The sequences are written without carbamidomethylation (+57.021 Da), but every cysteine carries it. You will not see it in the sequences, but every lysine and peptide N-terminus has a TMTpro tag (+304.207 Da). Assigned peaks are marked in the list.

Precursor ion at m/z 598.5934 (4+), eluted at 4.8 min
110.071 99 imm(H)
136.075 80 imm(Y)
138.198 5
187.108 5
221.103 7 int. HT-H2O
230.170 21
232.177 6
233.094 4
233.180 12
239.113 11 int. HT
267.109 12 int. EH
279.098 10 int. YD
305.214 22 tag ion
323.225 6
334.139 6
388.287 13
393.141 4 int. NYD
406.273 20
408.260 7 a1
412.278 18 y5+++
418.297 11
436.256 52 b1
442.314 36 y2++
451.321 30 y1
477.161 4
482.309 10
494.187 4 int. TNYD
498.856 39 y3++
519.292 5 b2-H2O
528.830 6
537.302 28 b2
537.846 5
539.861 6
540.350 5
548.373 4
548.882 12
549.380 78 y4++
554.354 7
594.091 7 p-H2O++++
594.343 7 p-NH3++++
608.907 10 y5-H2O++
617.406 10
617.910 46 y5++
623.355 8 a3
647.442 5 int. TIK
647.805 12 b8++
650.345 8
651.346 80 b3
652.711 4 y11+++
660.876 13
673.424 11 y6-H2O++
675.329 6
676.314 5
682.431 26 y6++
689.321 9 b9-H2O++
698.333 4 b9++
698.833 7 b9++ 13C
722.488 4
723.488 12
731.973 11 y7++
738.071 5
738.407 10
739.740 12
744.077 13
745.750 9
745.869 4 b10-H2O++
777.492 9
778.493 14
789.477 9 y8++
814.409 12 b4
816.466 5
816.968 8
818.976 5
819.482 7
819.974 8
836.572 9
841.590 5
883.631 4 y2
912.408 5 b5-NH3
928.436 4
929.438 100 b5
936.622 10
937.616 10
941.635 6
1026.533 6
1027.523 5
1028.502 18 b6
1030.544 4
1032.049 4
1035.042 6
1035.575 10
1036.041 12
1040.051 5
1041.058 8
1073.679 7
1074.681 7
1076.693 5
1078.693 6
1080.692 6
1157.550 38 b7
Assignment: MTNYDVEHTIKK - 0.99
Chemical formula: C88[13C]21H178N20[15N]6O30S
Theoretical neutral mass: 2390.3450 Da
Precursor error: -0.2 ppm
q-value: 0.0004
Protein match: Annexin A6 (ANXA6, P08133)
Taxon: Homo sapiens
Measured neutral mass: 2390.344 Da
Order not fixed by the main ion series: none

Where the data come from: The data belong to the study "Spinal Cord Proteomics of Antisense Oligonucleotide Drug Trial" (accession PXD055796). Organism(s): Homo sapiens. The sample: run type: fraction series; material: spinal cord tissue; extract: high-pH reversed-phase peptide fraction; fraction: 05. Digestion enzyme: trypsin. Spectra from Orbitrap Astral, fragmentation method HCD.